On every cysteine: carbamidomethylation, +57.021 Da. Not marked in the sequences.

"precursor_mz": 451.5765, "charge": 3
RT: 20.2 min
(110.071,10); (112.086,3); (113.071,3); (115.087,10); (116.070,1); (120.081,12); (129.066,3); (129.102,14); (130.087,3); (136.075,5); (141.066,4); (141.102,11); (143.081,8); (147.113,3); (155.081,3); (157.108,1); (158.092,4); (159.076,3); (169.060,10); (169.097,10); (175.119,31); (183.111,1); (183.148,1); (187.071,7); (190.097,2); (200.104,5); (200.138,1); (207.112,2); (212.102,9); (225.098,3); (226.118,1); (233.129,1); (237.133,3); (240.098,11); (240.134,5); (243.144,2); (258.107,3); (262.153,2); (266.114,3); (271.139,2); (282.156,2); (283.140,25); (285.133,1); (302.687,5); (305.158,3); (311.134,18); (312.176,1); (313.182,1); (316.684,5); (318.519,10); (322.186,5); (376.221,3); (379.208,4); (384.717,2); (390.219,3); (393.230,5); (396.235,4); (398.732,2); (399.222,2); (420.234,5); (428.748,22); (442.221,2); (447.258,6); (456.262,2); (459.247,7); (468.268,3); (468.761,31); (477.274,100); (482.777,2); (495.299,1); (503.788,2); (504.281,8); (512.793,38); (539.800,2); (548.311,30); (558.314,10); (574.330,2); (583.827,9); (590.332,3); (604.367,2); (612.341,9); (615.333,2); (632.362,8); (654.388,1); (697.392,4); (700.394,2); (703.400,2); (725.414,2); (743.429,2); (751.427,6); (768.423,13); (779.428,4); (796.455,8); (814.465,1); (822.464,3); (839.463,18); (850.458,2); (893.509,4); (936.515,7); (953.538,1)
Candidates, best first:
  EGAAAPAARVHFR (confidence 99%)
Mods: none | Molecular formula: C59H93N21O16 | Calculated mass: 1351.7109 Da | Precursor mass error: -2.4 ppm | Bond coverage: 11 of 12 | Neutral mass: 1351.708 Da | Order not shown by the fragments: A8-R9
Peak labels:
mz,ion
110.071,imm. H
112.086,imm. R-NH3
115.087,int. AA-CO
120.081,imm. F
129.066,int. GA
141.102,int. AP-CO
143.081,int. AA
157.108,y1-H2O
158.092,y1-NH3
159.076,a2
169.060,b2-H2O
169.097,int. AP
175.119,y1
187.071,b2
200.104,int. GAA
237.133,int. VH
240.098,b3-H2O
240.134,int. AAP
258.107,b3
271.139,int. GAAA
285.133,int. HF
305.158,y2-NH3
311.134,b4-H2O
322.186,y2
384.717,y6-NH3++
393.230,y6++
396.235,int. PAAR
420.234,y7-NH3++
428.748,y7++
442.221,y3-NH3
459.247,y3
468.761,y8-NH3++
477.274,y8++
504.281,y9-NH3++
512.793,y9++
539.800,y10-NH3++
548.311,y10++
558.314,y4
583.827,y11++
612.341,y12++
632.362,int. PAARVH
697.392,y5-NH3
768.423,y6-NH3
839.463,y7-NH3
936.515,y8-NH3
953.538,y8

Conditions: Sample details: run type: standard. Fragmentation | HCD. These are synthetic peptides, not a digest.